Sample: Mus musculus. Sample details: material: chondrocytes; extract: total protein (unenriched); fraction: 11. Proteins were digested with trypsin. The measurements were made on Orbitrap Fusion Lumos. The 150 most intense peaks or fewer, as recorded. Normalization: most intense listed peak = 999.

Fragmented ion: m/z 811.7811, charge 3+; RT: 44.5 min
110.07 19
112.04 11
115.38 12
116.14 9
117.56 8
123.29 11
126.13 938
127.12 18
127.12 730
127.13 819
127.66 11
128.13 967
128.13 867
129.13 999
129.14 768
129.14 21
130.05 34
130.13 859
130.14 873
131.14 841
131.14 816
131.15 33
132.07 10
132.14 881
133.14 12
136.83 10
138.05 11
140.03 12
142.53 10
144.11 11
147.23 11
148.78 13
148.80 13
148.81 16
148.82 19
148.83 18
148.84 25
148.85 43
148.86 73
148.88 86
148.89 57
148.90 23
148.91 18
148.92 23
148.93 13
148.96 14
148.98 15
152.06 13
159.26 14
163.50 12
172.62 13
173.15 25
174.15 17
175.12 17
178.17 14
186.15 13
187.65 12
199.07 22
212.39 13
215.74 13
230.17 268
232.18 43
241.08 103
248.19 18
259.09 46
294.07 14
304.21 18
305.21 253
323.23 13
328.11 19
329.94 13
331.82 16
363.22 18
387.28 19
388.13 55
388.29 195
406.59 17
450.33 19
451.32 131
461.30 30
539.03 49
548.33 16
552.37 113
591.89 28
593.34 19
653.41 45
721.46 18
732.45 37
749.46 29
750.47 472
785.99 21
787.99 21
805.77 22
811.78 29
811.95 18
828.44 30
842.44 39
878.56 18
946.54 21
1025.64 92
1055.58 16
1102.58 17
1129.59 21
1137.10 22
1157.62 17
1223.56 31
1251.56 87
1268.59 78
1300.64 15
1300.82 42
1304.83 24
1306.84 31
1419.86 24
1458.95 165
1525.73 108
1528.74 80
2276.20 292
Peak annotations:
129.13  tag reporter
128.13  tag reporter
126.13  tag reporter
132.14  tag reporter
130.14  tag reporter
128.13  tag reporter
130.13  tag reporter
131.14  tag reporter
127.13  tag reporter
131.14  tag reporter
129.14  tag reporter
127.12  tag reporter
750.47  y(4)
305.21  cleaved tag
451.32  y(1)
552.37  y(2)
241.08  b(2)-H2O
1251.56  b(8)
388.13  b(3)
259.09  b(2)
653.41  y(3)
842.44  b(9)++
732.45  y(4)-H2O
131.15  tag reporter
1223.56  a(8)
811.78  precursor+++
591.89  y(5)++
805.77  precursor-H2O+++
129.14  tag reporter
127.12  tag reporter
133.14  tag reporter
Possible sequences:
#1 [+42.0106]-SEESNDDK[+304.2071]K[+304.2071]PTTK[+304.2071]	99%
Calculated mass: 2432.3216 Da; Intensity explained: 81%; Backbone bonds with an ion: 7 of 12; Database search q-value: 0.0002; Source protein: Polyribonucleotide 5'-hydroxyl-kinase Clp1 (Clp1, Q99LI9); Location: 2-14; Measured neutral mass: 2432.321 Da; Order taken from the database: S1-E2, S4-K8